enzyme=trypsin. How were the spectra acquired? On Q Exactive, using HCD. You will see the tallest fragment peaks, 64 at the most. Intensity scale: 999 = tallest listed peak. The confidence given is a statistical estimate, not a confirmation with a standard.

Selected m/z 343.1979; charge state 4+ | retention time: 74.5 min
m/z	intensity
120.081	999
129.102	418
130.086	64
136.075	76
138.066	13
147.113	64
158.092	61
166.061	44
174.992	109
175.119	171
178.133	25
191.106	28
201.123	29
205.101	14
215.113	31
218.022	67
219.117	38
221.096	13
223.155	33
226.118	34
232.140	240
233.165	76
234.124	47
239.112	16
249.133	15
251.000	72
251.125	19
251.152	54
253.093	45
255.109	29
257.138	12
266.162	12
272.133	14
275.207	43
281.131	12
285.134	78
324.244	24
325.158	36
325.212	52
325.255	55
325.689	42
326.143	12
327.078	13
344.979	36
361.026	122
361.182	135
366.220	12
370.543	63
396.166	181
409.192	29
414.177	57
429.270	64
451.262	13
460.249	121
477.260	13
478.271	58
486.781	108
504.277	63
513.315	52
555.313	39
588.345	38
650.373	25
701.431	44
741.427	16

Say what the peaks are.
immonium F = 120.081, y2 = 232.140, y1 = 175.119, y3 = 361.182, y4 = 460.249, y8 2+ = 486.781, a2 = 233.165, y7 2+ = 429.270, y9 3+ = 370.543, y1-NH3 = 158.092, y8-NH3 2+ = 478.271, internal LH = 251.152, internal DRIK = 513.315, internal HD = 253.093, y6 = 701.431, y9 2+ = 555.313, y5 = 588.345, internal LH-CO = 223.155, y2-NH3 = 215.113, internal HDR = 409.192, internal DR = 272.133

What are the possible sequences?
{"FLHDRIKVEGR": "firm, 99%"}